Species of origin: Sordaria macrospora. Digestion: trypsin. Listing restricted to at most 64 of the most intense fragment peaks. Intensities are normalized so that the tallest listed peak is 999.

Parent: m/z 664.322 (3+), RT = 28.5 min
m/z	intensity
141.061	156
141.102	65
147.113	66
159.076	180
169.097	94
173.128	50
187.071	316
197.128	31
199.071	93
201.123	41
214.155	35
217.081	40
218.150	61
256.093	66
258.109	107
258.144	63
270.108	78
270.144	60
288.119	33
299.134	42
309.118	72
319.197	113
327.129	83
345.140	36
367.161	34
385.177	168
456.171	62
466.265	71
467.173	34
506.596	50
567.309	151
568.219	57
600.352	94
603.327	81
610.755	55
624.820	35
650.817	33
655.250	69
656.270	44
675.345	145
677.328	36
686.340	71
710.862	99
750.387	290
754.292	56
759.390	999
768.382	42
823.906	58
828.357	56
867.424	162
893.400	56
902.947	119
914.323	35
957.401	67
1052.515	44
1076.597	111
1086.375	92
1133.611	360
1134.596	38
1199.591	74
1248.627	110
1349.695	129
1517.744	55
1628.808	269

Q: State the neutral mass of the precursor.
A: 1989.944 Da, which is the difference m/z − 1.00728 multiplied by 3.

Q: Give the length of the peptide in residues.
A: A total of 19 residues.

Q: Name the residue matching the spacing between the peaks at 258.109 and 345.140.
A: Difference 87.031, in line with serine (S) (residue mass 87.032).

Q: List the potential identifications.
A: ADASEPATDGPTKFHFTAK
Estimated confidence: very high, 99%
Could also be: -

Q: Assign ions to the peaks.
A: 147.113 is y1; 218.150 is y2; 319.197 is y3; 466.265 is y4; 603.327 is y5; 750.387 is y6; 1076.597 is y9; 1133.611 is y10; 567.309 is y10++; 1248.627 is y11; 624.820 is y11++; 1349.695 is y12; 675.345 is y12++; 710.862 is y13++; 759.390 is y14++; 823.906 is y15++; 867.424 is y16++; 902.947 is y17++; 187.071 is b2; 258.109 is b3; 345.140 is b4; 201.123 is y2-NH3; 1628.808 is y15-H2O; 327.129 is b4-H2O; 456.171 is b5-H2O; 159.076 is a2; 141.102 is PA-CO internal; 169.097 is PA internal; 199.071 is SE-H2O internal; 217.081 is SE internal; 270.108 is DGP internal; 270.144 is PAT internal; 288.119 is ASE internal

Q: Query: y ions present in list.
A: y1, y2, y3, y4, y5, y6, y9, y10, y11, y12, y13, y14, y15, y16 and y17.